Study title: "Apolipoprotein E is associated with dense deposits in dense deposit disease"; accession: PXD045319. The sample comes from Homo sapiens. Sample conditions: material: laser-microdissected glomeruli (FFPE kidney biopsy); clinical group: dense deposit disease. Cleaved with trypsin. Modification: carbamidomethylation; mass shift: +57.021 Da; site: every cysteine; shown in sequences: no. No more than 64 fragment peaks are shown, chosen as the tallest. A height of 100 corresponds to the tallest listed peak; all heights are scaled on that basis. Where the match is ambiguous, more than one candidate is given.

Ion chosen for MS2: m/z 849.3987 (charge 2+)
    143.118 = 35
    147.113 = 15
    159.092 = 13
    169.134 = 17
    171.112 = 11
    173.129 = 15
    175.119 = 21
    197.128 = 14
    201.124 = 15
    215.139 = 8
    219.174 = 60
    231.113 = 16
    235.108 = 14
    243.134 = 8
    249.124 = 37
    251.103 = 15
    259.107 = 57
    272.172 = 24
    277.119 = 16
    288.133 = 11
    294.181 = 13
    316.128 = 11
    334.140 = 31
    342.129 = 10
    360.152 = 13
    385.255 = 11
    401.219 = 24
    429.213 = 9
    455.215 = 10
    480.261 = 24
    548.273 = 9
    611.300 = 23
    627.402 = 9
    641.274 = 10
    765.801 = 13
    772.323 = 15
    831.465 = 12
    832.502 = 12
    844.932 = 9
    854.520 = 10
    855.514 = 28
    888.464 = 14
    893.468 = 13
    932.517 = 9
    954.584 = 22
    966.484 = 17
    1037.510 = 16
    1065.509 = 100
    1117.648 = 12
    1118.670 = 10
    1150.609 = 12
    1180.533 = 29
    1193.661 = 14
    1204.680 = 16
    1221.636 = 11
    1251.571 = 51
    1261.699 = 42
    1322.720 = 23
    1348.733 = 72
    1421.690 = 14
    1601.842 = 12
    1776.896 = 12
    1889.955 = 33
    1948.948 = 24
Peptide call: EFGIADPDEIMWFK, 0.99
PTMs: none
Monoisotopic mass: 1696.7807 Da
Intensity explained: 36%
Cleavages seen: 9 of 13
Source protein: Peroxisomal acyl-coenzyme A oxidase 1 (ACOX1, Q15067)
Location: 76-89
Protein's organism: Homo sapiens
Stretches of unproven order: E1-F2, P7-I10
Ion assignments: y1 at 147.113; immonium W at 159.092; a2 at 249.124; b2-H2O at 259.107; b2 at 277.119; y2 at 294.181; b3-H2O at 316.128; b3 at 334.140; int PDE at 342.129; b4-H2O at 429.213; int PDEI at 455.215; y3 at 480.261; y4 at 611.300; y8 at 1065.509; y9 at 1180.533; y10 at 1251.571; y12 at 1421.690